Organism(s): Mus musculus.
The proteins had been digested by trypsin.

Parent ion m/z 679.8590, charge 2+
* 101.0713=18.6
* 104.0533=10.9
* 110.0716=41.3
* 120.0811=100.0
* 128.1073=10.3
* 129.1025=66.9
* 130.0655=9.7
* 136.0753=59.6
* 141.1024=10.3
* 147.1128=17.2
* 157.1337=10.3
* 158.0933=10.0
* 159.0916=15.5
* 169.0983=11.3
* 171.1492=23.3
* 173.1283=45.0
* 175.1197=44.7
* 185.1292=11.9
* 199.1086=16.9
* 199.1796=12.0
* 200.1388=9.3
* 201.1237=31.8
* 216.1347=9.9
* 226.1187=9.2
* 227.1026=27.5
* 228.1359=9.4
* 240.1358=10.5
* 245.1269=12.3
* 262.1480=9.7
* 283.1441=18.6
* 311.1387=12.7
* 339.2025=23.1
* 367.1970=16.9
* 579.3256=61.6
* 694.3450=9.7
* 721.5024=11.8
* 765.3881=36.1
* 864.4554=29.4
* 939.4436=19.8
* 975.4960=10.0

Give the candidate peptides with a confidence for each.
(pyro)-QAALQVADGFISR
How sure: near certain, 99%
Other possibilities: none

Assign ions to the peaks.
175.1197 is y1 | 262.1480 is y2 | 579.3256 is y5 | 694.3450 is y6 | 765.3881 is y7 | 864.4554 is y8 | 367.1970 is b4 | 158.0933 is y1-17 | 245.1269 is y2-17 | 975.4960 is y9-17 | 226.1187 is a3 | 339.2025 is a4 | 101.0713 is immonium Q | 120.0811 is immonium F

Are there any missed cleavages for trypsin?
No missed cleavages.